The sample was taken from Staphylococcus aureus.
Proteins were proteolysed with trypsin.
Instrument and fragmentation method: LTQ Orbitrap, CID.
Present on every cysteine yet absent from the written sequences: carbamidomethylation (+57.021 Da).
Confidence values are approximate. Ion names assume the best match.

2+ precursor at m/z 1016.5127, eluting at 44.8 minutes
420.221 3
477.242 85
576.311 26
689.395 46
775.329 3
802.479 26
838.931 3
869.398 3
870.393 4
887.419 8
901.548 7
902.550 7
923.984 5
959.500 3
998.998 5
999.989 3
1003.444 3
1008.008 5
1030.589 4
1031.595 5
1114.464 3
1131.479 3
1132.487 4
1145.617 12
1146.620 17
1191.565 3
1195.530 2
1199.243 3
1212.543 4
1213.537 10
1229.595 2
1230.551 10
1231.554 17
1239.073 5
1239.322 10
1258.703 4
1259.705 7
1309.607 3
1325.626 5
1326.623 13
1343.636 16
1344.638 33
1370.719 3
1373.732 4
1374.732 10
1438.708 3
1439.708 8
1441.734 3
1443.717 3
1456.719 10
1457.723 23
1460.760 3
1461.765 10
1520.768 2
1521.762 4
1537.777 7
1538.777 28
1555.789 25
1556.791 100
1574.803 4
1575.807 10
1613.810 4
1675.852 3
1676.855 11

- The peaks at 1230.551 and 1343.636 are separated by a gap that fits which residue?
  The gap amounts to 113.085; the matching residue is leucine or isoleucine (L/I) at residue mass 113.084.

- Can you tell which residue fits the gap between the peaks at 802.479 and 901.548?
  gap=99.069; residue=valine (V); residue mass=99.068

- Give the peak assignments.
  420.221 y(4), 477.242 y(5), 576.311 y(6), 689.395 y(7), 802.479 y(8), 901.548 y(9), 1030.589 y(10), 1145.617 y(11), 1258.703 y(12), 1373.732 y(13), 1460.760 y(14), 1574.803 y(15), 1675.852 y(16), 887.419 b(9), 1131.479 b(11), 1230.551 b(12), 1343.636 b(13), 1456.719 b(14), 1555.789 b(15), 1556.791 y(15)-H2O, 869.398 b(9)-H2O, 870.393 b(9)-NH3, 1114.464 b(11)-NH3, 1212.543 b(12)-H2O, 1325.626 b(13)-H2O, 1438.708 b(14)-H2O, 1537.777 b(15)-H2O, 1008.008 precursor-NH3^2+, 902.550 y(9) isotope, 1031.595 y(10) isotope, 1132.487 b(11) isotope, 1146.620 y(11) isotope, 1259.705 y(12) isotope

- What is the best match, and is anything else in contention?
  DAGLTNSDIDEVILVGGSTR
Conf.: 99%

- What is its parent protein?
  Chaperone protein DnaK (dnaK, P45554), residues 296 to 315; number of other genes with the same peptide: 1.

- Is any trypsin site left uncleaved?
  There are none.